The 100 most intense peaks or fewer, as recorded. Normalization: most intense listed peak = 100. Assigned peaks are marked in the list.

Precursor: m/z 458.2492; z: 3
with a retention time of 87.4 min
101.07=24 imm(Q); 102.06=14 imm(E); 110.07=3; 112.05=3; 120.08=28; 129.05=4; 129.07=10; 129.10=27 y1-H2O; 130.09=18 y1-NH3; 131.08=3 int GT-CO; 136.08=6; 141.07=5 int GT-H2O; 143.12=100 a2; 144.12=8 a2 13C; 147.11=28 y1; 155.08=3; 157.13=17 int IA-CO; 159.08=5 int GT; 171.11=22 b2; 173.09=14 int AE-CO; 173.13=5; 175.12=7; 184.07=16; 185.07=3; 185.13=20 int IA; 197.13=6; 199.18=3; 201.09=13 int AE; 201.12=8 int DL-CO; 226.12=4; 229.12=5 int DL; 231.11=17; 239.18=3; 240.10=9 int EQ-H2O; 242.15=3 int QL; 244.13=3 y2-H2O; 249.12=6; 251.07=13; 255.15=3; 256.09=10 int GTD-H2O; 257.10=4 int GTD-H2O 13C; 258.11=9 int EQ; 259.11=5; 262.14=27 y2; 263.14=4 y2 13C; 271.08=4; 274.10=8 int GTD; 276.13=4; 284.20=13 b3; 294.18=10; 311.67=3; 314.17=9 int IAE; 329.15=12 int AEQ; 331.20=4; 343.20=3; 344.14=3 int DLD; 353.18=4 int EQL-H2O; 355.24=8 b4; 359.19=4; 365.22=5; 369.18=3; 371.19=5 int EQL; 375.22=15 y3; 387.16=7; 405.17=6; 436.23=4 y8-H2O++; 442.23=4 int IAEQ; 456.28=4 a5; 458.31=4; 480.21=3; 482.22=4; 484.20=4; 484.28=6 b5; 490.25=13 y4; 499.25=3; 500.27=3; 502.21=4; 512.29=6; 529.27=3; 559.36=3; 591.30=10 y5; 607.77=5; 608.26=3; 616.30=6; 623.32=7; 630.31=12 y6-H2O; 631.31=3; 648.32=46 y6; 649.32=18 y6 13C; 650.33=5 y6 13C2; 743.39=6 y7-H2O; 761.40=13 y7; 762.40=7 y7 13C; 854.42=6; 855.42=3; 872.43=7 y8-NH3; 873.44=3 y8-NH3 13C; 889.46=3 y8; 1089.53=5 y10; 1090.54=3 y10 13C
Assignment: GIIAEQLGTDLDK (0.99)
Molecular formula: C59H101N15O22 | Mass error: +0.9 ppm | Measured neutral mass: 1371.726 Da

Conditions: Material from Chlorella vulgaris was analysed. Recorded for this sample: material: whole cells; treatment: spark discharge; extract: pellet; time: directly processed. Digestion enzyme: trypsin. For these measurements the instrument was Q Exactive and fragmentation was done by HCD.